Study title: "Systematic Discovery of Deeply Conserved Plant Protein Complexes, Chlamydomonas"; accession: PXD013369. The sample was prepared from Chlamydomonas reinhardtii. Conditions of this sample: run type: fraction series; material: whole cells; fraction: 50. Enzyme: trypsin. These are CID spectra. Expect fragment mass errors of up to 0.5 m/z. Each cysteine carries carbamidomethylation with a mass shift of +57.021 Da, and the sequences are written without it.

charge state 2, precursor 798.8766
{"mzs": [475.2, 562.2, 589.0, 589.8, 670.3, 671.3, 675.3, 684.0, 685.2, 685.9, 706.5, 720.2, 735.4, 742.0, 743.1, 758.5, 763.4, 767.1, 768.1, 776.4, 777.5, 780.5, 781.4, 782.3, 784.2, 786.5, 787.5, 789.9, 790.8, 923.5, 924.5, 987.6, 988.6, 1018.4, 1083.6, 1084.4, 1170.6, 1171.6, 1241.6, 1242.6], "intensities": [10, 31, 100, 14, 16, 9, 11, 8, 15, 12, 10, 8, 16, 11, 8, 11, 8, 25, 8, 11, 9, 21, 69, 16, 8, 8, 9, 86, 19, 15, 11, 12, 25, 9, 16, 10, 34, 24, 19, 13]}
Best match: INGAASCM[+15.9949]TLSGTAAR, very strong, 99%
Modifications: oxidation on M8
Molecular formula: C62H109N21O24S2
Calculated monoisotopic mass: 1595.7396 Da
Mass error: -0.6 ppm
Intensity explained: 40%
Cleavages seen: 8 of 15
Protein: Pherophorin domain-containing protein (CHLRE_01g047265v5, A0A2K3E7T6)
Protein positions: 504-519
Organism: Chlamydomonas reinhardtii
Residues the ladder does not order: I1-A4, G12-R16
Identified fragments:
parent-H2O 2+ 789.9
y11 1170.6
y6 562.2
y11 iso1 1171.6
y12 1241.6
y10 1083.6
y9 923.5
y12 iso1 1242.6
y8-H2O 758.5
y7 675.3
y8 776.4
y9 iso1 924.5
y10 iso1 1084.4
y5 475.2
b10-NH3 1018.4